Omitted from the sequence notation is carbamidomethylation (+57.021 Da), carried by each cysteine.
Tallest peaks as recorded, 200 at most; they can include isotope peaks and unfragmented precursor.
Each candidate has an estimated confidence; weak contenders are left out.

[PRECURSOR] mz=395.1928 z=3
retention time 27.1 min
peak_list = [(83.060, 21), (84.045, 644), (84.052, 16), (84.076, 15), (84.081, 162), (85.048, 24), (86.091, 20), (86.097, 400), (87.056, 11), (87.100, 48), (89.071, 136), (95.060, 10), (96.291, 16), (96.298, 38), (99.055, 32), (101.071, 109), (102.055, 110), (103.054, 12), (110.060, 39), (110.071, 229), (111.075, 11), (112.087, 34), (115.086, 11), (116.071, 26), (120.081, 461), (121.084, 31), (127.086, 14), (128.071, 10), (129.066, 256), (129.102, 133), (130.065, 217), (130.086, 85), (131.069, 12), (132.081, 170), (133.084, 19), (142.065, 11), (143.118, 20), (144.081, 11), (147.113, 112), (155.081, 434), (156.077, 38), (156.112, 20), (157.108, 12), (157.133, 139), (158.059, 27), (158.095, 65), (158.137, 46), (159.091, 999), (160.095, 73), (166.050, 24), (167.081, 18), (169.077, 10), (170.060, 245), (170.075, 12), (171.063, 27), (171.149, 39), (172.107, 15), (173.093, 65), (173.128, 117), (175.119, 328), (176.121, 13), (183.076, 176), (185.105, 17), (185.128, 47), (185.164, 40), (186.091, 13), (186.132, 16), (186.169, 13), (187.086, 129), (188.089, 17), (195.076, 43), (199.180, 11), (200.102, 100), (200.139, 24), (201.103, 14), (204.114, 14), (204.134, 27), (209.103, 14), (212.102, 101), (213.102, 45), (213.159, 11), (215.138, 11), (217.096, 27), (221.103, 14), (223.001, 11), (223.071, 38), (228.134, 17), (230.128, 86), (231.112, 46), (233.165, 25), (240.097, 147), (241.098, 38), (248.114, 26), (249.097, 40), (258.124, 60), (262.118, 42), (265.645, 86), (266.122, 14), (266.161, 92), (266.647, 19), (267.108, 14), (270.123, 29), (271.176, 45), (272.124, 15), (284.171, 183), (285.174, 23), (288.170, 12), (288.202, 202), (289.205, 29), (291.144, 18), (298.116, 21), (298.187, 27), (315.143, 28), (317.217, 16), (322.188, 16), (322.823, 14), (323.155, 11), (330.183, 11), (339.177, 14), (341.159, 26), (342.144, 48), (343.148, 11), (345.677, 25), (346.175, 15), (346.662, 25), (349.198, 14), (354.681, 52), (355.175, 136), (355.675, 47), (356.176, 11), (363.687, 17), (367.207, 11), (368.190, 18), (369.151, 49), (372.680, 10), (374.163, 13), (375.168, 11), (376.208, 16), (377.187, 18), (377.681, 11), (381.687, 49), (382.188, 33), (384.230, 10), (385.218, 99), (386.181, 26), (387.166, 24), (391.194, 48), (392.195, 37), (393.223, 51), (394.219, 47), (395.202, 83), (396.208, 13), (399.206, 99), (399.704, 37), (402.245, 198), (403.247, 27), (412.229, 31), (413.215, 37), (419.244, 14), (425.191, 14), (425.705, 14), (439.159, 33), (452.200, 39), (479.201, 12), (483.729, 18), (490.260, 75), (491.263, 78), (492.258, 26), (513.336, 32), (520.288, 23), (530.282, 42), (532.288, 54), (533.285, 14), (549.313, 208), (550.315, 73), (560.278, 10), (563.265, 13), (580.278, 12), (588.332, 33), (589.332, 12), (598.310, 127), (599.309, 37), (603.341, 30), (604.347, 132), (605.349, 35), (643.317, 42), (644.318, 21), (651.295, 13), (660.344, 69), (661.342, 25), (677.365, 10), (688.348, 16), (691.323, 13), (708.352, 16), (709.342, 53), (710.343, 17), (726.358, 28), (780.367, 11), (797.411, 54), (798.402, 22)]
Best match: EAWAQWQHK - almost certain, 99%
Mods: none
Theoretical neutral mass: 1182.5570 Da
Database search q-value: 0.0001
Source protein: Probable Fe(2+)-trafficking protein (yggX, P0A8P4)
Residues: 37-45
Taxon: Escherichia coli
Neutral mass: 1182.557 Da
Residues whose order the peaks leave open: E1-W3
Identified fragments:
147.113	y1
284.171	y2
412.229	y3
598.310	y4
726.358	y5
363.687	y5²⁺
797.411	y6
399.206	y6²⁺
387.166	b3
129.102	y1-H2O
130.086	y1-NH3
266.161	y2-H2O
394.219	y3-H2O
291.144	y4-NH3²⁺
709.342	y5-NH3
355.175	y5-NH3²⁺
483.729	y7-NH3²⁺
183.076	b2-H2O
369.151	b3-H2O
102.055	a1
173.093	a2
386.181	WAQ internal
452.200	WQH internal
84.045	Imm-E-H2O
84.081	Imm-K-NH3
101.071	Imm-Q
110.071	Imm-H
159.091	Imm-W
111.075	Imm-H+i
160.095	Imm-W+i
285.174	y2+i
355.675	y5-NH3²⁺+i
356.176	y5-NH3²⁺+2i
399.704	y6²⁺+i
599.309	y4+i
710.343	y5-NH3+i

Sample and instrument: Sample: Escherichia coli. Digested with trypsin. MS instrument: Q Exactive | fragmentation: HCD.